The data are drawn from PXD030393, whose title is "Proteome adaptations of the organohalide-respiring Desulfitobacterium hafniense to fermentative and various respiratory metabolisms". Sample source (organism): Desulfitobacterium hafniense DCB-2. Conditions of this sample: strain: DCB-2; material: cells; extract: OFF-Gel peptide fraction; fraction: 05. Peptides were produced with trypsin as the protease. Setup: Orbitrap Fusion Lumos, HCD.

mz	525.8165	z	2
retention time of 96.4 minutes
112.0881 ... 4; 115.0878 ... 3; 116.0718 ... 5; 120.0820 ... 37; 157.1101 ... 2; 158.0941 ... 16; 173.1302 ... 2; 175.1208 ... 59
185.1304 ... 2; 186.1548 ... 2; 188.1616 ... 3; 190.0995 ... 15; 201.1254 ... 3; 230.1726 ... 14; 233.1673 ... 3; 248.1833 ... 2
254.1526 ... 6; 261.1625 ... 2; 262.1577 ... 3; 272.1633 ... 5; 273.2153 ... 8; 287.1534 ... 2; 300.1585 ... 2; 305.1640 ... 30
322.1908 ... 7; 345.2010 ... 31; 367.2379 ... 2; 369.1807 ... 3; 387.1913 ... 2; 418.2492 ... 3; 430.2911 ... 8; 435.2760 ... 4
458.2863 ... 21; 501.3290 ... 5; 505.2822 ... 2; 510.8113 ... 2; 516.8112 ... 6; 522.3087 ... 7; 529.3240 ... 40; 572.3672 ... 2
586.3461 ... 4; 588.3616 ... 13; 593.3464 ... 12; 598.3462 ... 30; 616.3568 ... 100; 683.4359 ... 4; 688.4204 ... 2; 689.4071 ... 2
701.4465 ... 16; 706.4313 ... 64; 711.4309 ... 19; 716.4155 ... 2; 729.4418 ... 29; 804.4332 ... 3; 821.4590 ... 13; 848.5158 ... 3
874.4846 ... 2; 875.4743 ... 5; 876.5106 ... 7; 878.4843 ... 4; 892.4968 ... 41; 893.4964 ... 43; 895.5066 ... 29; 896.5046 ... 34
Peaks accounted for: y1 (175.12), y2 (322.19), y3 (435.28), y4 (522.31), y5 (593.35), y6 (706.43), b1 (345.20), b2 (458.29), b3 (529.32), b4 (616.36), b5 (729.44), b6 (876.51), y1-H2O (157.11), y1-NH3 (158.09), y2-NH3 (305.16), y3-NH3 (418.25), y4-NH3 (505.28), y6-H2O (688.42), y6-NH3 (689.41), b4-H2O (598.35), b5-H2O (711.43), a2 (430.29), a3 (501.33), a4 (588.36), a5 (701.45), a6 (848.52), precursor-H2O^2 (516.81), int SI-CO (173.13), int LA (185.13), int SI (201.13), int IF-CO (233.17), int LAS-H2O (254.15), int IF (261.16), int LAS (272.16), immonium R-NH3 (112.09), immonium F (120.08), whole tag (230.17)
Ranked matches: {"(+229.16)-DLASIFR": "very strong, 99%"}
Calculated monoisotopic mass: 1049.6072 Da | Precursor mass error: +10.7 ppm | Intensity explained: 72% | Backbone bonds with an ion: 6 of 6 | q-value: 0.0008 | Source protein: PSP1 domain protein (Dhaf_0062, B8FY26) | Organism: Desulfitobacterium hafniense | Neutral mass: 1049.618 Da | Order not shown by the fragments: none